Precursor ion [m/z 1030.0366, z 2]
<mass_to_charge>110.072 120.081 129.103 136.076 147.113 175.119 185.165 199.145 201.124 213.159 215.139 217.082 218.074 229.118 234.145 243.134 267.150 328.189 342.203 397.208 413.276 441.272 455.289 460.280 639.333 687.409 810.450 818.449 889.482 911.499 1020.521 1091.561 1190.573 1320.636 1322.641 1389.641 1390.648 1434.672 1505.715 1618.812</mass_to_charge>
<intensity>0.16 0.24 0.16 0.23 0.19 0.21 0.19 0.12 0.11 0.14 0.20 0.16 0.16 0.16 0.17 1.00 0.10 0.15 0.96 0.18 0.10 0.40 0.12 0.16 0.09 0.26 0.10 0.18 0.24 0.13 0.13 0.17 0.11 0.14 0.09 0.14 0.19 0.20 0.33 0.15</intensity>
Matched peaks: 147.113 -> y1 +K | 460.280 -> y4 +EAL | 687.409 -> y7 +GAV | 818.449 -> y8 +M | 889.482 -> y9 +A | 1020.521 -> y10 +M | 1091.561 -> y11 +A | 1320.636 -> y13 +ND | 1434.672 -> y14 +N | 1505.715 -> y15 +A | 1618.812 -> y16 +I | 243.134 -> b2 +IE | 342.203 -> b3 +V | 441.272 -> b4 +V | 129.103 -> y1-18 | 215.139 -> a2 | 413.276 -> a4 | 185.165 -> internal VI-28 | 199.145 -> internal VV | 201.124 -> internal EV-28 | 213.159 -> internal VI | 229.118 -> internal EV | 328.189 -> internal EVV
Best match: IEVVIANNDAMAMGAVEALK (0.99)
Modifications: none; Elemental formula: C88H151N23O29S2; Precursor error: +4.7 ppm; Bonds covered: 13 of 19; Order not shown by the fragments: I1-E2, N8-D9, G14-V16, E17-L19

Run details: Protease for the digest: trypsin. The instrument was Q Exactive.